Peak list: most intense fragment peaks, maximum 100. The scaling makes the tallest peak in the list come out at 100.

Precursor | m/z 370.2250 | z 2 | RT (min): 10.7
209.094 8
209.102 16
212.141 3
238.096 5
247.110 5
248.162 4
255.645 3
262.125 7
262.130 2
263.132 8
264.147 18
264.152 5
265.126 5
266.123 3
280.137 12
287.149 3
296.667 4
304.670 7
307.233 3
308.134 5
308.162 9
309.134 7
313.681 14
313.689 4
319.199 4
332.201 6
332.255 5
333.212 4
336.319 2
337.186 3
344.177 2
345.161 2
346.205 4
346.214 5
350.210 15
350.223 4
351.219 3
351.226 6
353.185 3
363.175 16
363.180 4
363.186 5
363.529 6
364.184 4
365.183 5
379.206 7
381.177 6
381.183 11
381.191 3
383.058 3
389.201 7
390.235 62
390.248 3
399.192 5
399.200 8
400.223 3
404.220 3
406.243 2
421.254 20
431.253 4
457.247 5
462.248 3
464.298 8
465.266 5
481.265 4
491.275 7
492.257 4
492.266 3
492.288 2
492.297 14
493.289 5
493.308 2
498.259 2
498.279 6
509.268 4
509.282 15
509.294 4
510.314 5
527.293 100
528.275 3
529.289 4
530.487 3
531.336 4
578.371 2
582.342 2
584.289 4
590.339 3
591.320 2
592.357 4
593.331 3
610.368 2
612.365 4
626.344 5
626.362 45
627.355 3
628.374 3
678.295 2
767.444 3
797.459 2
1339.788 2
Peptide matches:
1. LVHAATK | 99%
Mods: none; Chemical formula: C33H58N10O9; Calculated mass: 738.4388 Da; Precursor mass error: -4.6 ppm; Matched intensity: 45%; Bond coverage: 6 of 6; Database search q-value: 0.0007; Neutral mass: 738.435 Da
Annotated peaks: {"248.162": "y2 +TK", "319.199": "y3 +A", "390.235": "y4 +A", "527.293": "y5 +H", "264.152": "y5^2", "626.362": "y6 +V", "313.681": "y6^2", "350.223": "b3 +LVH", "421.254": "b4 +A", "492.297": "b5 +A", "593.331": "b6 +T", "509.282": "y5-18", "464.298": "a5", "209.102": "int. HA", "379.206": "int. VHAA", "381.191": "int. HAAT"}

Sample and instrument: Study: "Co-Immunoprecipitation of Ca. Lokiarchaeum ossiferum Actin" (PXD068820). Species of origin: Candidatus Lokiarchaeum ossiferum. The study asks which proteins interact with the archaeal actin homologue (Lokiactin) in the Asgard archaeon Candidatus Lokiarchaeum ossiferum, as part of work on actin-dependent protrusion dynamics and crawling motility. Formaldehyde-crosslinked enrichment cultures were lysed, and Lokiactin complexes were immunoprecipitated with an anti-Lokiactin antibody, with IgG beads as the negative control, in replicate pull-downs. Sample details: material: formaldehyde-crosslinked cell lysate; treatment: anti-Lokiactin antibody pull-down; extract: immunoprecipitation, on-bead digest. Proteins were digested with trypsin. MS used: timsTOF HT.